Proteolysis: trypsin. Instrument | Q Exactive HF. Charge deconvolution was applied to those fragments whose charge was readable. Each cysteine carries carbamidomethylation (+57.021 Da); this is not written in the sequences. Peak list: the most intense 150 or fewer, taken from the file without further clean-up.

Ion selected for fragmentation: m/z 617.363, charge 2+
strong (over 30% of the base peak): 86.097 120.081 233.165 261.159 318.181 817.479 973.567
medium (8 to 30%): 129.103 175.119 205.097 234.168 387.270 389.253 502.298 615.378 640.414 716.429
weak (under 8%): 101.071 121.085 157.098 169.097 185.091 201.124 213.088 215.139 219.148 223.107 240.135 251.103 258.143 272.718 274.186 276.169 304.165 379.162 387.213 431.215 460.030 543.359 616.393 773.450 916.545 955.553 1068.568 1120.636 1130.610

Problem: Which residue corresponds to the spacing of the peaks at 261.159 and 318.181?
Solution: The residue mass of glycine (G) is 57.021, which matches the gap of 57.022.

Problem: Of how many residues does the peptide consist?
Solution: 11 residues.

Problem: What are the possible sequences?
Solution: LFGVTTLDIVR [secure, 99%]

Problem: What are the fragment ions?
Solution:
86.097: imm(L/I)
120.081: imm(F)
121.085: imm(F) isotope
129.103: int(GV-CO)
157.098: int(GV)
175.119: y1
201.124: int(VT)
205.097: int(FG)
215.139: int(TL)
233.165: a2
234.168: a2 isotope
240.135: int(GVT-H2O)
258.143: int(GVT)
261.159: b2
274.186: y2
304.165: int(FGV)
318.181: b3
387.270: y3
431.215: int(TTLD)
502.298: y4
615.378: y5
716.429: y6
817.479: y7
916.545: y8
955.553: y9-H2O
973.567: y9
1120.636: y10